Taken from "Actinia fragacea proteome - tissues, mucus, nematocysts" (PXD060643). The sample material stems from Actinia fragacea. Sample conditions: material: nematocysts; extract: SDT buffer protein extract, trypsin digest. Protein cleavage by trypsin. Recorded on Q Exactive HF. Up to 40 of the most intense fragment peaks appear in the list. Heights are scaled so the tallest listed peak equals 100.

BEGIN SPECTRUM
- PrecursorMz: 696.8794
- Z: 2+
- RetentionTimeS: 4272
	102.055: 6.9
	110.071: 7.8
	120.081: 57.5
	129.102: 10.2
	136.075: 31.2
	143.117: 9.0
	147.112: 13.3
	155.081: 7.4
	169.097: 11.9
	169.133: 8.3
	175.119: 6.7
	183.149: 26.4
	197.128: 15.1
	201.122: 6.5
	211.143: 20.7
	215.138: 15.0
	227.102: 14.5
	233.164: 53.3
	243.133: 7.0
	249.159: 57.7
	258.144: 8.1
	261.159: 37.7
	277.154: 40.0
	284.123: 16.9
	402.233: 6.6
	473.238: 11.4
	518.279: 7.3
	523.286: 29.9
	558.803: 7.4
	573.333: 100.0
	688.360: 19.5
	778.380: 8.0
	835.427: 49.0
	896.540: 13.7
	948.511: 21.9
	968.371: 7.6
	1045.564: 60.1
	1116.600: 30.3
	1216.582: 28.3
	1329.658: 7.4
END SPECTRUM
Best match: YIAPLFDPLTSR (99%)
Calculated mass: 1391.7449 Da; Mass error: -0.5 ppm; Matched intensity: 78%; Bond coverage: 7 of 11; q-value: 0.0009; From protein: Uncharacterized protein C05D11.1-like (LOC116296177, A0A6P8HX83); Residues: 968-979; Order not fixed by the main ion series: Y1-I2, P8-S11
What each peak is: 175.119 y1, 573.333 y5, 688.360 y6, 835.427 y7, 948.511 y8, 1045.564 y9, 523.286 y9^2, 1116.600 y10, 558.803 y10^2, 277.154 b2, 249.159 a2, 169.097 int(AP), 183.149 int(PL-CO), 197.128 int(LT-H2O), 211.143 int(PL), 215.138 int(LT), 233.164 int(LF-CO), 261.159 int(LF), 473.238 int(PLFD), 120.081 Imm-F, 136.075 Imm-Y